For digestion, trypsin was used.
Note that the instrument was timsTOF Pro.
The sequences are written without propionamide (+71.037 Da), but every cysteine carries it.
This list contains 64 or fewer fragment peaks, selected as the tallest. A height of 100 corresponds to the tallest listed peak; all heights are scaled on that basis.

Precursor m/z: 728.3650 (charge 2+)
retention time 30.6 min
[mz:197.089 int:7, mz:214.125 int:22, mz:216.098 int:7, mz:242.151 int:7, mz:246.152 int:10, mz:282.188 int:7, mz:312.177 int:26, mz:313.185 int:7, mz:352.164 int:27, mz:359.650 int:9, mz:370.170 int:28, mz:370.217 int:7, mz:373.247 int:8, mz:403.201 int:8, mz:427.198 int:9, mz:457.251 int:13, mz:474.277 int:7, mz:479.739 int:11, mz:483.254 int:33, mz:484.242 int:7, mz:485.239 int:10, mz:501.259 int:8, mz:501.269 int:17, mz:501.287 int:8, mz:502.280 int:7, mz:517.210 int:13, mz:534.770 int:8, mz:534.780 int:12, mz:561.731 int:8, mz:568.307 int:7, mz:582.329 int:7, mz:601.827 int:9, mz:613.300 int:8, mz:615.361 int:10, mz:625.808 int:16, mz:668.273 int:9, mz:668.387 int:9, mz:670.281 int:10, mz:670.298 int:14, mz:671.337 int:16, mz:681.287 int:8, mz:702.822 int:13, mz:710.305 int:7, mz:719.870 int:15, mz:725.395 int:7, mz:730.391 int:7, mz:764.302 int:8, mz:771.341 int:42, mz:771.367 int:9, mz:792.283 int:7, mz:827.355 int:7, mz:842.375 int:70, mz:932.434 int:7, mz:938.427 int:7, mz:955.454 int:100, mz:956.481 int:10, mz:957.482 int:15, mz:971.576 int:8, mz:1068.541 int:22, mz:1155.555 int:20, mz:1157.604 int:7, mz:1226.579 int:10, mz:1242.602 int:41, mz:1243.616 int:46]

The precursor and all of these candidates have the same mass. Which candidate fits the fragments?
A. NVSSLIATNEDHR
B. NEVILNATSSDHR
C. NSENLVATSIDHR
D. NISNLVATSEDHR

Candidate A, NVSSLIATNEDHR.

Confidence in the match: secure
Identified fragments:
y2	312.177
y3	427.198
y5	670.298
y6	771.341
y7	842.375
y8	955.454
y9	1068.541
y9^2	534.780
y10	1155.555
y11	1242.602
y12^2	671.337
b5	501.269
y8-NH3	938.427
y11-NH3^2	613.300
b2-NH3	197.089
b4-H2O	370.170
b5-H2O	483.254
b5-NH3	484.242
internal TN	216.098
y11+i	1243.616